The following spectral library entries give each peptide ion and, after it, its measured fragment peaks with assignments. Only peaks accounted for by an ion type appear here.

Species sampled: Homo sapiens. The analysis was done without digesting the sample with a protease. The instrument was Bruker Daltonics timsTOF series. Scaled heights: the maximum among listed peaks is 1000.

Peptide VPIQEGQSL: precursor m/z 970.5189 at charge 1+
752.388:1000 <b(7)>|952.497:897 <precursor-H2O>
567.309:706 <b(5)>|871.448:587 <y(8)>
839.420:502 <b(8)>|438.265:424 <b(4)>
661.308:384 <y(6)>|624.329:315 <b(6)>
653.317:312 <internal PIQEGQ>|821.410:239 <b(8)-H2O>
539.313:218 <a(5)>|468.241:142 <internal PIQE>
339.195:109 <internal PIQ>|643.301:106 <y(6)-H2O>
533.252:104 <y(5)>|525.260:85 <internal PIQEG>
443.184:71 <internal QEGQ>|724.396:66 <a(7)>
515.244:65 <y(5)-H2O>|596.335:49 <a(6)>
774.395:45 <y(7)>|853.442:40 <y(8)-H2O>
811.421:37 <a(8)>
Certainty: 0.99

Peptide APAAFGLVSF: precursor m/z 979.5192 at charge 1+
628.339:1000 <b(7)>|727.407:901 <b(8)>
600.346:875 <a(7)>|515.255:491 <b(6)>
557.302:472 <internal PAAFGL>|430.238:262 <a(5)>
458.238:245 <b(5)>|699.411:226 <a(8)>
387.205:204 <internal PAAF>|814.440:200 <b(9)>
444.223:198 <internal PAAFG>|961.511:142 <precursor-H2O>
796.431:138 <b(9)-H2O>|311.171:134 <b(4)>
908.491:129 <y(9)>|669.353:119 <y(6)>
709.398:94 <b(8)-H2O>|610.332:93 <b(7)-H2O>
318.176:88 <internal FGL>|417.239:82 <internal FGLV>
487.260:69 <a(6)>|740.390:49 <y(7)>
240.129:41 <b(3)>|283.173:33 <a(4)>
347.171:31 <internal AAFG>|670.345:29 <y(6) 13C>
Certainty: 0.99

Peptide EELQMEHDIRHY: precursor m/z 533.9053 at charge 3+
1100.508:1000 <y(8)>|1341.628:989 <y(10)>
1211.518:855 <y(9)-NH3>|840.406:498 <y(6)>
1228.538:409 <y(9)>|969.450:291 <y(7)>
703.345:254 <y(5)>|588.318:141 <y(4)>
735.826:141 <y(11)++>|605.772:139 <y(9)-H2O++>
1452.646:126 <y(11)-H2O>|1324.616:109 <y(10)-NH3>
354.162:86 <b(3)-H2O>|482.214:80 <b(4)-H2O>
951.418:71 <y(7)-H2O>|994.389:38 <b(8)-H2O>
294.667:37 <y(4)++>|475.235:36 <y(3)>
823.369:24 <y(6)-NH3>
Certainty: 0.99

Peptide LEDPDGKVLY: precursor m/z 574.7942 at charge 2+
791.425:1000 <y(7)>|906.451:578 <y(8)>
854.418:364 <b(8)>|610.353:327 <internal PDGKVL>
497.263:288 <internal PDGKV>|1035.491:206 <y(9)>
694.373:161 <y(6)>|967.503:158 <b(9)>
888.431:154 <y(8)-H2O>|755.358:115 <b(7)>
398.198:113 <internal PDGK>|579.348:104 <y(5)>
358.157:91 <b(3)>|836.414:69 <b(8)-H2O>
215.136:40 <a(2)>|676.356:39 <y(6)-H2O>
243.129:30 <b(2)>|889.421:29 <y(8)-NH3>
385.128:28 <internal DPDG>
Certainty: 0.99

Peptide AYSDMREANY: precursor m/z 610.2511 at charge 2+
985.401:1000 <y(8)>|783.339:281 <y(6)>
898.366:254 <y(7)>|968.375:166 <y(8)-NH3>
924.381:149 <b(8)>|1038.426:115 <b(9)>
652.301:78 <y(5)>|853.348:73 <b(7)>
967.387:66 <y(8)-H2O>|1148.466:55 <y(9)>
825.344:44 <a(7)>|896.393:43 <a(8)>
724.303:42 <b(6)>|881.342:37 <y(7)-NH3>
906.371:37 <b(8)-H2O>|1130.456:32 <y(9)-H2O>
1010.427:32 <a(9)>|601.245:26 <precursor-H2O++>
766.308:26 <y(6)-NH3>|235.105:24 <b(2)>
1219.513:21 <precursor>|635.271:14 <y(5)-NH3>
322.139:13 <b(3)>|835.338:12 <b(7)-H2O>
510.713:12 <b(9)-H2O++>
Certainty: 0.99

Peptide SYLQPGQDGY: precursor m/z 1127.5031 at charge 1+
636.257:1000 <y(6)>|746.308:66 <y(7)-H2O>
764.320:50 <y(7)>|774.373:42 <b(7)>
398.162:39 <internal PGQD>|889.409:28 <b(8)>
619.236:27 <y(6)-NH3>|1110.447:25 <precursor-NH3>
492.230:25 <b(4)>|283.133:19 <internal QPG>
539.201:16 <y(5)>|589.293:14 <b(5)>
928.404:12 <b(9)-H2O>|1109.456:11 <precursor-H2O>
Certainty: 0.99